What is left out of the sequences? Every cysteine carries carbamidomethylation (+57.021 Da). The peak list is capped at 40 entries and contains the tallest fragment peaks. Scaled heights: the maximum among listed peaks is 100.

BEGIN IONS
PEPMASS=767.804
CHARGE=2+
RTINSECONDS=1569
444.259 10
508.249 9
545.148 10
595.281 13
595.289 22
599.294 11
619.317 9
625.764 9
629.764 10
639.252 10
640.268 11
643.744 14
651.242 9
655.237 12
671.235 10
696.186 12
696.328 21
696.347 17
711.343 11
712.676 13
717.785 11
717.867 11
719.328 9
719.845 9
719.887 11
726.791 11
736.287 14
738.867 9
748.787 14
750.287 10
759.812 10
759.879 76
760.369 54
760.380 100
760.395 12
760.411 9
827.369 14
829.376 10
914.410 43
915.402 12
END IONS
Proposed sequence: FTEY(ph)SMTSSVM(ox)R (likely, 70%); or FT(ph)EYSMTSSVM(ox)R (long shot, 25%)
Measured neutral mass: 1533.593 Da
Assigned peaks (top candidate): 508.249 = y4; 595.289 = y5; 643.744 = y10++; 696.328 = y6; 827.369 = y7; 914.410 = y8

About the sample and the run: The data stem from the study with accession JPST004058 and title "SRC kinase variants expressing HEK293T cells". Source species: Homo sapiens. Conditions of this sample: strain: HEK293T; material: cell lysate; extract: TiO2 phosphopeptide enrichment. Digestion protease: trypsin.